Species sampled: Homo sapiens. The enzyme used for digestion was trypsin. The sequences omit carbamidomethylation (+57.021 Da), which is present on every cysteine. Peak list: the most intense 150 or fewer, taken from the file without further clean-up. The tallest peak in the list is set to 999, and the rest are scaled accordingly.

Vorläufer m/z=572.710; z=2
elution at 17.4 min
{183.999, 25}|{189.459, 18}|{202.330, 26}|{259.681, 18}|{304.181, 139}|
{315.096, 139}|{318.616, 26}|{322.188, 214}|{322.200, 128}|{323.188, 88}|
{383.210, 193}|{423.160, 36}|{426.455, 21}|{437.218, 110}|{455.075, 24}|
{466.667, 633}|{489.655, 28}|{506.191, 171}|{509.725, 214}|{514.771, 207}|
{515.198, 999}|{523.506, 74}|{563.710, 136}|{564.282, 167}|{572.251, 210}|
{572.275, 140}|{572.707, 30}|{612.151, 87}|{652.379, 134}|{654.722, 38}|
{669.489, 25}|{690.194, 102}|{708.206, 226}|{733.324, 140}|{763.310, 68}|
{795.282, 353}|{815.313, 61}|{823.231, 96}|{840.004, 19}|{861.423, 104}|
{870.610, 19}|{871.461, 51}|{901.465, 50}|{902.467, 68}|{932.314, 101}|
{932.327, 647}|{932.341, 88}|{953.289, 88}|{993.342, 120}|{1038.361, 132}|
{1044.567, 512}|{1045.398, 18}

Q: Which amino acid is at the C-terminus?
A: It is arginine (R).

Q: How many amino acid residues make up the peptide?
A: A total of 8 residues.

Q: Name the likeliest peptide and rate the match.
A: DPHY[+79.9663]DDFR, 0.99

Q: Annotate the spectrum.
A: y2 (322.188); y2 iso1 (323.188); y3 (437.218); y6(2+) (466.667); y7-18(2+) (506.191); y7(2+) (515.198); precursor-18(2+) (563.710); precursor(2+) (572.707); b5-18 (690.194); b5 (708.206); y5 (795.282); b6 (823.231); y6 (932.327)